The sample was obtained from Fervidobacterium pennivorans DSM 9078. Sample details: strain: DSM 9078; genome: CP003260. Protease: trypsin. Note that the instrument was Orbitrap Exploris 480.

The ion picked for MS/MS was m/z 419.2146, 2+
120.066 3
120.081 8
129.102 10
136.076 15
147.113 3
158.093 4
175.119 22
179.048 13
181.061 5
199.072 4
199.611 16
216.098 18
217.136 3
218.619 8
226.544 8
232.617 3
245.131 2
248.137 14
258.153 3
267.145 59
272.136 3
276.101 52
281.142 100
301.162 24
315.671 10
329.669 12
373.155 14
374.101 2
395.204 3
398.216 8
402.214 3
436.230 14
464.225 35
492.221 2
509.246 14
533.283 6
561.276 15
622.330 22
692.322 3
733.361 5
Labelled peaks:
175.119 → y1 +R
395.204 → y3 +GY
509.246 → y4 +N
622.330 → y5 +I
216.098 → b2 +SQ
158.093 → y1-NH3
492.221 → y4-NH3
733.361 → y6-NH3
199.072 → b2-NH3
136.076 → imm. Y
Potential peptides:
* SQINGYR (prob. 0.95)
Modified residues: none; Precursor mass error: +0.7 ppm; Share of listed intensity explained: 19%; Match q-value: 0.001; From protein: Flagellin (Ferpe_1847, H9UEF4); Location: 51-57; Protein's organism: Fervidobacterium pennivorans; Measured neutral mass: 836.415 Da